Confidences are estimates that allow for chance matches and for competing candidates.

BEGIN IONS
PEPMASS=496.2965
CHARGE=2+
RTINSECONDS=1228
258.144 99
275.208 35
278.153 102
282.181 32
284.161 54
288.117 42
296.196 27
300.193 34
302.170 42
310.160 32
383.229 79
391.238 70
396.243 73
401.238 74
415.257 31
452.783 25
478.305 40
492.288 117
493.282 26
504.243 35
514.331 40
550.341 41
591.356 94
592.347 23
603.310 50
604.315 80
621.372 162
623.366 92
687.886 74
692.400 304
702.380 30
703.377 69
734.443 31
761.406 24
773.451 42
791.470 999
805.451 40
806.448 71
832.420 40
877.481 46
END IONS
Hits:
1. TVVTVTIMK, high
Elemental formula: C44H82N10O13S | Calculated mass: 990.5784 Da | Precursor mass error: +0.1 ppm | Protein: Uncharacterized protein (MXAN_5047, Q1D2C1) | Organism: Myxococcus xanthus | Observed mass: 990.578 Da
Ions assigned: y7+ 791.470 | y6+ 692.400 | y4+ 492.288 | y2+ 278.153 | y5+ 591.356 | b4-H2O+ 383.229 | b4+ 401.238 | y7++ 396.243 | y3+ 391.238 | internal TVT-H2O 284.161 | internal TVT 302.170 | b3+ 300.193 | b3-H2O+ 282.181 | internal TVTI 415.257

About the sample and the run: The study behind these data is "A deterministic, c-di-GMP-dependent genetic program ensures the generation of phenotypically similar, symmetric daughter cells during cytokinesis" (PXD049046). Sampled organism(s): Myxococcus xanthus. Sample conditions: material: cells; treatment: biotin 100 µM and cephalexin 35 µg/ml; time: 4 h; medium: 1% CTT liquid medium; extract: streptavidin enrichment of biotinylated proteins, on-bead tryptic digest. Digested with trypsin. Mass spectrometer Orbitrap Exploris 480, fragmentation HCD.